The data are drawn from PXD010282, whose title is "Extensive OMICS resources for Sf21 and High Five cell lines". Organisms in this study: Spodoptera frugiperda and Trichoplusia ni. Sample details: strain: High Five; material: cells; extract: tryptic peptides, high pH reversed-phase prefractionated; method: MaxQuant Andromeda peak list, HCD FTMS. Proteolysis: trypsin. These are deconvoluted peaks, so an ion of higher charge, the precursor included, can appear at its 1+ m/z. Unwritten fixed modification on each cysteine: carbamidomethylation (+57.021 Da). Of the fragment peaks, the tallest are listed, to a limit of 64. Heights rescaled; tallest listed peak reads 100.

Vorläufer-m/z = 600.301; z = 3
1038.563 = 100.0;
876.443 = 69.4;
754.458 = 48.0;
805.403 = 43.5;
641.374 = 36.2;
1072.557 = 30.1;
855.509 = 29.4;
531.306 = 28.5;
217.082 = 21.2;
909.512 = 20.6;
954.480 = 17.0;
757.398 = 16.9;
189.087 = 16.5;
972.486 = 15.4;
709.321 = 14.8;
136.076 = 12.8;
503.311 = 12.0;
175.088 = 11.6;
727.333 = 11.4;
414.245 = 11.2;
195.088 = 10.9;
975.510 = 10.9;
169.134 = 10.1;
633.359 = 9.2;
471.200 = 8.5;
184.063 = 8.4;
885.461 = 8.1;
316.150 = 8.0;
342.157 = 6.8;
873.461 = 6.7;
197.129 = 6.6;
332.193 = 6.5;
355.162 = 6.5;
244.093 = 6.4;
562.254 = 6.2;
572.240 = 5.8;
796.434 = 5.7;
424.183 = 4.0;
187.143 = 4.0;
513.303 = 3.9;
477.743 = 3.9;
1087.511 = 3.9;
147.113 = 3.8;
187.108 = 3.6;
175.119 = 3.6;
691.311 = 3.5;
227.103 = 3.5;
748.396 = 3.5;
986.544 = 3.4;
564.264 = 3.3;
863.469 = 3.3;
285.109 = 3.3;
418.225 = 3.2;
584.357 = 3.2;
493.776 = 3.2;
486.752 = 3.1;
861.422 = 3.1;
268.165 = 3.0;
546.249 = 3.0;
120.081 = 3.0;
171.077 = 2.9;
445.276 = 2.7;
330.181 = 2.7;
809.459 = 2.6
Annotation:
120.08 → F immonium
136.08 → Y immonium
147.11 → y(1)
189.09 → a(2)
217.08 → b(2)
244.09 → AGD internal
268.17 → PVA internal
316.15 → b(3)
332.19 → y(3)
445.28 → y(4)
546.25 → b(5)-H2O
564.26 → b(5)
633.36 → y(6)
709.32 → b(6)-H2O
727.33 → b(6)
805.40 → y(8)
876.44 → y(9)
975.51 → y(10)
1072.56 → y(11)
Plausible peptides:
1. SEVFTYPVAGDSTLGQK [0.99]
Modified residues: none; Molecular formula: C80H123N19O28; Calculated mass: 1797.8785 Da; Matched intensity: 35%; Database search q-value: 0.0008; Protein match: Nucleolar protein 58 (LOC113501219, A0A7E5WD37); Organism: Trichoplusia ni; Observed mass: 1797.881 Da